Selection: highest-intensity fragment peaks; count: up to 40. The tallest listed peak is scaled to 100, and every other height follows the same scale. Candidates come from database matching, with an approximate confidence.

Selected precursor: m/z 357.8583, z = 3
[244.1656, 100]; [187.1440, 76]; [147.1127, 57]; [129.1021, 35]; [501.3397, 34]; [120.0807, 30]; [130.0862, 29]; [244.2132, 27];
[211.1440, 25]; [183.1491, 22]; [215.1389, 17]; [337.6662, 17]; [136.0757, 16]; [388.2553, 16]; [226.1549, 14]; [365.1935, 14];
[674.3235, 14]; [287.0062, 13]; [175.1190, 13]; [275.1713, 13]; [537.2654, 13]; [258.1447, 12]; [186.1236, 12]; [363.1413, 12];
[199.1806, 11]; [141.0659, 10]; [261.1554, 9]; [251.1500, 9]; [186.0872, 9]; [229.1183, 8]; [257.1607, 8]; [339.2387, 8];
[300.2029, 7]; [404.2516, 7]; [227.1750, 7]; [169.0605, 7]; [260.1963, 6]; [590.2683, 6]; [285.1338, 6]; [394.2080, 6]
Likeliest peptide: ANVLHFENK, probability 0.99
Molecular formula: C48H74N14O14
Monoisotopic mass: 1070.5509 Da
Share of listed intensity explained: 31%
Protein: WD domain containing protein (EHI_118780, C4LYM6)
Residues: 218-226
Precursor neutral mass: 1070.553 Da
Stretches of unproven order: A1-N2, F6-E7
Peak assignments:
120.0807	Imm-F
129.1021	y1-18
130.0862	y1-17
147.1127	y1
169.0605	b2-17
186.0872	b2
257.1607	a3
261.1554	y2
337.6662	y5(2+)
394.2080	y6(2+)
537.2654	y4
674.3235	y5

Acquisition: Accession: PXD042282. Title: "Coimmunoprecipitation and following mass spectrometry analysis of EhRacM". Material from Entamoeba histolytica HM-1:IMSS was analysed. Sample details: strain: HM-1:IMSS; material: trophozoites; genotype: HA-EhRacM overexpression; treatment: DSP crosslinking; medium: BIS medium; extract: anti-HA co-immunoprecipitation eluate. Cleaved with trypsin. The instrument in this experiment was Orbitrap Fusion Lumos.